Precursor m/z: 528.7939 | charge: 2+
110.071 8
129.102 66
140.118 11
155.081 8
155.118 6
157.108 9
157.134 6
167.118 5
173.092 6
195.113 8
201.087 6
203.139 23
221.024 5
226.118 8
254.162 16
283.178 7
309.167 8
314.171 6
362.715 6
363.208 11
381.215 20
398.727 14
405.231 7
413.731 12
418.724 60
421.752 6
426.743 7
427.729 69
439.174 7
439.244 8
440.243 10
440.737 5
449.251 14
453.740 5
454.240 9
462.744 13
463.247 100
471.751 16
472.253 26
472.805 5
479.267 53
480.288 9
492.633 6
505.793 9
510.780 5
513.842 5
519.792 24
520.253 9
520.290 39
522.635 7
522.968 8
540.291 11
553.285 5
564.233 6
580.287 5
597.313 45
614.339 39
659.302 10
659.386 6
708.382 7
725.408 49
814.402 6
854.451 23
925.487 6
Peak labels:
int. PG 155.081
int. EA-CO 173.092
int. EA 201.087
y2 203.139
b2 254.162
y3-H2O 314.171
b7(2+) 363.208
b8-H2O(2+) 418.724
b8(2+) 427.729
b4 439.244
b9-H2O(2+) 454.240
b9(2+) 463.247
p-H2O(2+) 519.792
b5 540.291
b6-NH3 580.287
b6 597.313
b7-NH3 708.382
b7 725.408
b8 854.451
b9 925.487
Assignment: RPGQTGKEAL
Confidence in the match: 99%
Monoisotopic mass: 1055.5724 Da
Intensity explained: 48%
Backbone bonds with an ion: 7 of 9
Source protein: Liprin-alpha-1 (PPFIA1, Q13136)
Species: Homo sapiens

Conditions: The sample originates from Homo sapiens. The sample: clinical group: metastatic ovarian cancer; extract: HLA class I immunopeptidome. No digest: the peptides were measured without adding a protease. Fragmentation: HCD; instrument: Orbitrap Eclipse.